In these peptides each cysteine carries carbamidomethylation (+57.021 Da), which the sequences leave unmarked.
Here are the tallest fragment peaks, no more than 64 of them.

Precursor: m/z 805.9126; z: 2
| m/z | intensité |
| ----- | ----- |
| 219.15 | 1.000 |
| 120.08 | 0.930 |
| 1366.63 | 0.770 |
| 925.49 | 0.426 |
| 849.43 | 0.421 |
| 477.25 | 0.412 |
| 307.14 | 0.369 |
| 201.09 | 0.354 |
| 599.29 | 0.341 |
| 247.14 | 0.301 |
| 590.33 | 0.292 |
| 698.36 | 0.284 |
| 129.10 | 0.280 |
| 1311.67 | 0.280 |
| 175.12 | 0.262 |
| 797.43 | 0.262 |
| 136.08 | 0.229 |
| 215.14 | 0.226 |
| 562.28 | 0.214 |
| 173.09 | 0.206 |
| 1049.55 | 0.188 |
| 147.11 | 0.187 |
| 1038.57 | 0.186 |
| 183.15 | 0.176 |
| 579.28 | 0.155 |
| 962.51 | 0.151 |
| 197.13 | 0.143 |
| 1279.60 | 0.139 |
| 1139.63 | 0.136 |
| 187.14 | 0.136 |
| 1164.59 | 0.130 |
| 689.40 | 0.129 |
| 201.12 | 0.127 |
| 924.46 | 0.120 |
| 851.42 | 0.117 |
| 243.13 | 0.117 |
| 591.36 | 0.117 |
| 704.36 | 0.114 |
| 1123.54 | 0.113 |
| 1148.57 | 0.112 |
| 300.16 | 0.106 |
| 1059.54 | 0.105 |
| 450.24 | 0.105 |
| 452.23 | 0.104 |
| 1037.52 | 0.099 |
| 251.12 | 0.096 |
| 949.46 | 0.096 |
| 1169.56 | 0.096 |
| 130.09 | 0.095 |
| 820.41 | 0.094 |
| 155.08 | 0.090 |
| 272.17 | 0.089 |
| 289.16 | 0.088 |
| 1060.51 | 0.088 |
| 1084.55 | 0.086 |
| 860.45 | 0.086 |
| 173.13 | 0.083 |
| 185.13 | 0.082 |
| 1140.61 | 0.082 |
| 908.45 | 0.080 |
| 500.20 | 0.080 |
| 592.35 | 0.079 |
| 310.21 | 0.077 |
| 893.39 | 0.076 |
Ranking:
1. AEVGDTIQVVFYNR 99%
PTMs: none
Theoretical neutral mass: 1609.8100 Da
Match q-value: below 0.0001
From protein: Hephaestin (Heph, Q9Z0Z4)
Species: Mus musculus
Residues the ladder does not order: A1-E2, G4-D5
Peak identities:
ion	m/z
imm F	120.08
imm Y	136.08
a2+	173.09
y1+	175.12
b2+	201.09
y2+	289.16
b3+	300.16
y3+	452.23
y4+	599.29
y5+	698.36
y6+	797.43
y7-NH3+	908.45
y7+	925.49
y8+	1038.57
y9+	1139.63
y11+	1311.67

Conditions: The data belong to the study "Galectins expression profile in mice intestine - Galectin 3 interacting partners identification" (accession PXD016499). The sample was obtained from Mus musculus. Sample conditions: strain: C57BL/6; material: jejunum enterocytes. Protease for the digest: trypsin. Note that fragmentation was by HCD.